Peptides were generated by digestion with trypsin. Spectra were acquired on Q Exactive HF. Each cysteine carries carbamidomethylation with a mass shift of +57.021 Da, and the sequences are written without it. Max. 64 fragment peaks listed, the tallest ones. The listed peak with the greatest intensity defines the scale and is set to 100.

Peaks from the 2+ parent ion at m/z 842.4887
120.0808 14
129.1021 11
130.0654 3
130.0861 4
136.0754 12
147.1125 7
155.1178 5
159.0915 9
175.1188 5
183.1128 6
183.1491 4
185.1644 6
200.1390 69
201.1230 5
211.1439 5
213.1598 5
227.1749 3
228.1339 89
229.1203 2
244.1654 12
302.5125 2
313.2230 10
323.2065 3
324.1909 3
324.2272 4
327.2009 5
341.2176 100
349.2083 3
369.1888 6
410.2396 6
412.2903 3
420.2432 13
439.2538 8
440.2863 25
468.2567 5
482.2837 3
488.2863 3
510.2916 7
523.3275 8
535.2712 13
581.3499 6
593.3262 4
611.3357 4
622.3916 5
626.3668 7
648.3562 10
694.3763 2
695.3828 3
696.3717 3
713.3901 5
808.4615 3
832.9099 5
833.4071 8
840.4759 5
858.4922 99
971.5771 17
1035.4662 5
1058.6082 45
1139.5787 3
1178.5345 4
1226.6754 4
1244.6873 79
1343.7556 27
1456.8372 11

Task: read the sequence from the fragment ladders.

Neutral mass 1682.963 Da (precursor m/z 842.4887, 2+).

y series, reading in from the C-terminus, initial value water plus a proton (19.018):
y1 147.1125: +128.0947 = K
y3 349.2083: +202.0958 = possibly A + M, or T + T
y4 420.2432: +71.0349 = A
y5 535.2712: +115.0280 = D
y6 648.3562: +113.0850 = L/I
y8 858.4922: +210.1360 = possibly L/I + P
y9 971.5771: +113.0849 = L/I
y10 1058.6082: +87.0311 = S
y11 1244.6873: +186.0791 = W
y12 1343.7556: +99.0683 = V
y13 1456.8372: +113.0816 = L/I
From the last y ion to the intact peptide (MH+): 227.13 = possibly A + R, or L/I + N, or Q + V

b-ion series, N-terminus onward, starting at 1.007 (a proton):
b2 228.1339: +227.1266 = possibly A + R, or L/I + N, or Q + V
b3 341.2176: +113.0837 = L/I
b4 440.2863: +99.0687 = V
b5 626.3668: +186.0805 = W
b6 713.3901: +87.0233 = S

These singly charged ions give only part of the sequence: <gap 227.1266>LVWSL<gap 210.1360>LDA<gap 202.0958>K. L = Leu or Ile.

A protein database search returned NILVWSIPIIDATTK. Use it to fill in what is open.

NI weighs 227.127, for the gap of 227.1266.
PI weighs 210.137, for the gap of 210.1360.
TT weighs 202.095, for the gap of 202.0958.
Whole peptide: calculated 1682.961 Da, measured 1682.963.

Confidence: 99%
Peak assignments: y1 +K 147.1125, y3 +TT 349.2083, y4 +A 420.2432, y5 +D 535.2712, y6 +I 648.3562, y8 +PI 858.4922, y9 +I 971.5771, y10 +S 1058.6082, y11 +W 1244.6873, y12 +V 1343.7556, y13 +L 1456.8372, b2 +NI 228.1339, b3 +L 341.2176, b4 +V 440.2863, b5 +W 626.3668, b6 +S 713.3901, y1-H2O 129.1021, y1-NH3 130.0861, y8-H2O 840.4759, y11-H2O 1226.6754, b3-H2O 323.2065, b3-NH3 324.1909, b6-H2O 695.3828, b6-NH3 696.3717, a2 200.1390, a3 313.2230, a4 412.2903, int SI-H2O 183.1128, int IP-CO 183.1491, int LV-CO 185.1644, int SI 201.1230, int IP 211.1439, int LV 213.1598, int IL 227.1749, int ID 229.1203, int IPI 324.2272, int PIID 439.2538, int PIIDA 510.2916, int PIIDAT 611.3357, imm. W 159.0915